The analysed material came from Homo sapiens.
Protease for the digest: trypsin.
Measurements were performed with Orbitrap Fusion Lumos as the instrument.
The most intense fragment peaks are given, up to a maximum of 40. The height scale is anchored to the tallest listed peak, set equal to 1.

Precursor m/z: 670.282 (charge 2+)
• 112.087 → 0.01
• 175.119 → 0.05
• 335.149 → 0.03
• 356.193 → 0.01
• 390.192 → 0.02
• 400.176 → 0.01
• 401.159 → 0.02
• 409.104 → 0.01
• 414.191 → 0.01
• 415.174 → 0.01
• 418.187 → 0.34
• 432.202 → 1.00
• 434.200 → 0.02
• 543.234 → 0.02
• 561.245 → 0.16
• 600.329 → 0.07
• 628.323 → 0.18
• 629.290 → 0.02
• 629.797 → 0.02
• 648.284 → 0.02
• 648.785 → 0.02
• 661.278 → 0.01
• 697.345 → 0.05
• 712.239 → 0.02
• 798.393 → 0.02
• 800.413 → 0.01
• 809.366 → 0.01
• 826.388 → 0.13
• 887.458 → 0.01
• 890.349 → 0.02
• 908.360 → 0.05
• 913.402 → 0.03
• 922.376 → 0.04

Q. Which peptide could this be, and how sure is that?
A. C[+57.0215]TRPIC[+47.9847]EPC[+57.0215]R [good, 90%]

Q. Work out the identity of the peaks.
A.
imm(R-NH3) 112.087
y1 175.119
y2 335.149
a3 390.192
b3-H2O 400.176
b3-NH3 401.159
y3-H2O 414.191
y3-NH3 415.174
b3 418.187
y3 432.202
y4-H2O 543.234
y4 561.245
a5 600.329
b5 628.323
precursor-H2O^2 661.278
y5 712.239
b7-H2O 890.349
b7 908.360
y7 922.376